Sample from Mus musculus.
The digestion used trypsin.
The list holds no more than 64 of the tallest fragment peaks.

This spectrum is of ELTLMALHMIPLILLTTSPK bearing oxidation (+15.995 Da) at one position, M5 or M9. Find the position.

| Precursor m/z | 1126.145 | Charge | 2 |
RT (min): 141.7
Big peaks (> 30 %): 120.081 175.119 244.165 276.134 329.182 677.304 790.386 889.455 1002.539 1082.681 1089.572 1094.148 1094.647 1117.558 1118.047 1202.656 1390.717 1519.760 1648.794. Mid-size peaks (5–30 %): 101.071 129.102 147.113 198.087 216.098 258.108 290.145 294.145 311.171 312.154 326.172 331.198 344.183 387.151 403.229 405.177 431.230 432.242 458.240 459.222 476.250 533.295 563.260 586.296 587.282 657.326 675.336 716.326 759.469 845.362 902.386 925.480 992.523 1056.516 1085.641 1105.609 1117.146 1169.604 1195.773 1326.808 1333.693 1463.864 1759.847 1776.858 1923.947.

b8 at 925.480, y12 at 1326.808 and y13 at 1463.864 will fit M5 but will not fit M9. The modification is located at M5, i.e. ELTLM(+15.99)ALHMIPLILLTTSPK.

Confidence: almost certain
Matched peaks: y1 = 147.11 | y2 = 244.17 | y3 = 331.20 | y4 = 432.24 | y5 = 533.30 | y7 = 759.47 | y10 = 1082.68 | y11 = 1195.77 | y12 = 1326.81 | y13 = 1463.86 | b3 = 344.18 | b6 = 675.34 | b8 = 925.48 | b9 = 1056.52 | b10 = 1169.60 | y1-H2O = 129.10 | b3-H2O = 326.17 | b5-H2O = 586.30 | b6-H2O = 657.33 | b9-CH4SO = 992.52 | b10-CH4SO = 1105.61 | b11-CH4SO = 1202.66 | precursor-CH4SO(2+) = 1094.15 | precursor-H2O(2+) = 1117.15 | precursor-CH4SO(2+) iso1 = 1094.65